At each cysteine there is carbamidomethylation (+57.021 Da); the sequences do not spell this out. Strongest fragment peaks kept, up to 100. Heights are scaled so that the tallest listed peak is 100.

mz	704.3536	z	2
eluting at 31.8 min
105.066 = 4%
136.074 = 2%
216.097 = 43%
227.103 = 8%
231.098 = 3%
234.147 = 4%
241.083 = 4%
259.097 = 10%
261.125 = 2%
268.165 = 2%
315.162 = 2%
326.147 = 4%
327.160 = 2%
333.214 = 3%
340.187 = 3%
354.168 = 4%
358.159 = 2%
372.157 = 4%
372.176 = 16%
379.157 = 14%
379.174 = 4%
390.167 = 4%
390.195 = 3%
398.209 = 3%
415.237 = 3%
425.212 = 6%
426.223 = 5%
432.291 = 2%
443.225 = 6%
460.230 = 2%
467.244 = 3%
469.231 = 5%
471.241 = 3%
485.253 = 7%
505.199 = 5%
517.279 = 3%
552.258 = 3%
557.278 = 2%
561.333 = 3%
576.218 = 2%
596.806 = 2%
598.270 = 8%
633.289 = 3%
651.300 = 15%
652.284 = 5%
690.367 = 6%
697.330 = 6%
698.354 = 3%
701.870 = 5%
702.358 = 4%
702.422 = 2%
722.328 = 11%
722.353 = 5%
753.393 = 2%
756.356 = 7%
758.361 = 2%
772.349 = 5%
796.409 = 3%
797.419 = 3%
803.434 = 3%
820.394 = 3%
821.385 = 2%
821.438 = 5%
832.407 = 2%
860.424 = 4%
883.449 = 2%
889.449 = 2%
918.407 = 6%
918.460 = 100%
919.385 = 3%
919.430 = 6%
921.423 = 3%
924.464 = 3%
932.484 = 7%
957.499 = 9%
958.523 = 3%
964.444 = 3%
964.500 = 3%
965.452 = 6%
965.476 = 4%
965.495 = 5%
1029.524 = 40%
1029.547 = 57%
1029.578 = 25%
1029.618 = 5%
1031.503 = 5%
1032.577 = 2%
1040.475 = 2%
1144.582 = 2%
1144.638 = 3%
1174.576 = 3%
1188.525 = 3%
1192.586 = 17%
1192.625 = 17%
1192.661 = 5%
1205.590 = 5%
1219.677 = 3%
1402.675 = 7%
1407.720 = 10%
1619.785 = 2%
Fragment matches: y2 +SK at 234.147 | y3 +V at 333.214 | y5 +EV at 561.333 | y6 +E at 690.367 | y8 +EI at 932.484 | y9 +P at 1029.547 | y10 +Y at 1192.625 | y10 2+ at 596.806 | b2 +SQ at 216.097 | b3 +Y at 379.157 | b10 at 1174.576 | internal PEI at 340.187 | internal EIE-H2O at 354.168 | internal EEV at 358.159 | internal YPE-H2O at 372.157 | internal EIE at 372.176 | internal YPE at 390.167 | internal PEIE at 469.231 | internal PEIEE at 598.270 | imm. Y at 136.074
First choice: SQYPEIEEVVSK (prob. 0.99)
Mods: none; Formula: C62H98N14O23; Calculated monoisotopic mass: 1406.6929 Da; Precursor mass error: -0.2 ppm; Matched intensity: 29%; Protein match: NADH dehydrogenase [ubiquinone] 1 alpha subcomplex assembly factor 4 (Ndufaf4, Q9D1H6); Organism: Mus musculus; Order taken from the database: S1-Q2, E5-I6, E8-V9, S11-K12

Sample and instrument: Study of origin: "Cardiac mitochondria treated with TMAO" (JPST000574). Source species: Mus musculus. Sample details: run type: fraction series; material: cardiac mitochondria; extract: SDS-PAGE in-gel tryptic digest. Enzyme used for proteolysis: trypsin. Spectra were acquired on TripleTOF 5600.